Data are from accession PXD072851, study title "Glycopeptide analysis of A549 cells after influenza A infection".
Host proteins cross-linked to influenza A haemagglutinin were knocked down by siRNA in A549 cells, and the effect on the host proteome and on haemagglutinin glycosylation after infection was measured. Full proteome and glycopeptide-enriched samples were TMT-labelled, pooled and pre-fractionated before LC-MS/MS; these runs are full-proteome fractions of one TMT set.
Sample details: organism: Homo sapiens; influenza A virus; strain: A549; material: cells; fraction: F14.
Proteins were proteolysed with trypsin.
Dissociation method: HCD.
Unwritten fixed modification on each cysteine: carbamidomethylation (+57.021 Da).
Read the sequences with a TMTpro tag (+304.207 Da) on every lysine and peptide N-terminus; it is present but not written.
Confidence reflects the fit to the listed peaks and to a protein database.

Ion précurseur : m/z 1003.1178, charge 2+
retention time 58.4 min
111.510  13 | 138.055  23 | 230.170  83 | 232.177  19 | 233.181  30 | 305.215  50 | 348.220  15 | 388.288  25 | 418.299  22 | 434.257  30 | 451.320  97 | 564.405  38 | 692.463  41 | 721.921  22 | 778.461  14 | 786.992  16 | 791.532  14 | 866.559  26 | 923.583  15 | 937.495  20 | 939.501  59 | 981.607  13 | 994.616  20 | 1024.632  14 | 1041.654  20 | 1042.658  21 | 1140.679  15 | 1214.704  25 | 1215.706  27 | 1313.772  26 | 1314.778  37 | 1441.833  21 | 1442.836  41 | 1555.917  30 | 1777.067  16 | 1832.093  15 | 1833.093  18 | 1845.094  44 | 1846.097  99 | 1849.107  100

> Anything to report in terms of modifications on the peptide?
Yes: oxidation to kynurenine on W5.

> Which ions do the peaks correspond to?
451.32  y1 +K
564.41  y2 +L
692.46  y3 +Q
791.53  y4 +V
981.61  y5 +W[Trp->Kynurenin]
434.26  b1 +E
866.56  b2 +K
923.58  b3 +G
1024.63  b4 +T
1214.70  b5 +W[Trp->Kynurenin]
1313.77  b6 +V
1441.83  b7 +Q
305.22  whole tag
1215.71  b5 isotope
1314.78  b6 isotope

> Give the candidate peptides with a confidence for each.
* EKGTW[Trp->Kynurenin]VQLK (good, 90%)

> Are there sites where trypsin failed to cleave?
1: after K2.

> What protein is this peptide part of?
Large ribosomal subunit protein eL21 (RPL21, P46778, Homo sapiens), residues 121 to 129.

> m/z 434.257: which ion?
The peak at m/z 434.257 is assigned to b1, which represents the first residue (E), charge 1+.